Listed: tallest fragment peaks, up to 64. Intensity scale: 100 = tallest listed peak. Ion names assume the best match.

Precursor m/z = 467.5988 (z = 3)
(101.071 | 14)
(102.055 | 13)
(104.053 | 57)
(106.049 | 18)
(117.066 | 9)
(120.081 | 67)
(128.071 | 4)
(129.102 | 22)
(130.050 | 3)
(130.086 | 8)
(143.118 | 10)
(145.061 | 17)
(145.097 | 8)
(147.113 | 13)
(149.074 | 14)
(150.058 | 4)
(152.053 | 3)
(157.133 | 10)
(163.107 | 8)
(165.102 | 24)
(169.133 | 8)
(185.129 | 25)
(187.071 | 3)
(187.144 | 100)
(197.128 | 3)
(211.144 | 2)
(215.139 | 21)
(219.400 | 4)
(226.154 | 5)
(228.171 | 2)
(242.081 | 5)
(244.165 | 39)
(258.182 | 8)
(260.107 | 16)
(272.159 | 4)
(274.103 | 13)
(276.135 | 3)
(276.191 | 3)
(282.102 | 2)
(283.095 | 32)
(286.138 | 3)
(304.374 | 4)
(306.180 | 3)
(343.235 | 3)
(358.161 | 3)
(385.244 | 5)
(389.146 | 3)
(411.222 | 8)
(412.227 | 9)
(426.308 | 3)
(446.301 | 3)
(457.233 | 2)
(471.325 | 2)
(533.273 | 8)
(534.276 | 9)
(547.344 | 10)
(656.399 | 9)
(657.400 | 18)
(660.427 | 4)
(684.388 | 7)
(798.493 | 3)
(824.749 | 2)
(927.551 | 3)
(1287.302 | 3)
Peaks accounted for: 101.071: immonium Q, 102.055: immonium E, 104.053: immonium M, 129.102: y1-H2O+, 130.086: y1-NH3+, 147.113: y1+, 187.144: a2+, 197.128: b2-H2O+, 215.139: b2+, 226.154: y2-H2O+, 244.165: y2+, 343.235: y3+, 358.161: internal EEV, 389.146: internal MQE, 426.308: internal VVKV, 457.233: internal EEVV, 471.325: y4+, 927.551: y8+
Call: TLMQEEVVKVPK
Confidence: secure, 99%
Modifications: none; Theoretical neutral mass: 1399.7745 Da; Mass error: +0.1 ppm; Intensity explained: 42%; Backbone bonds with an ion: 6 of 11; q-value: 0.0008; Observed mass: 1399.775 Da

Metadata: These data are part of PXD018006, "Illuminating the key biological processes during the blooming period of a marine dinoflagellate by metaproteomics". Sample species: Prorocentrum donghaiense. Sample details: material: cells (field phytoplankton); setting: coastal sea, dinoflagellate bloom area; extract: tryptic peptides, high-pH reversed-phase fraction. The protein sample was treated with trypsin for digestion. Instrument: Q Exactive HF (fragmentation by HCD).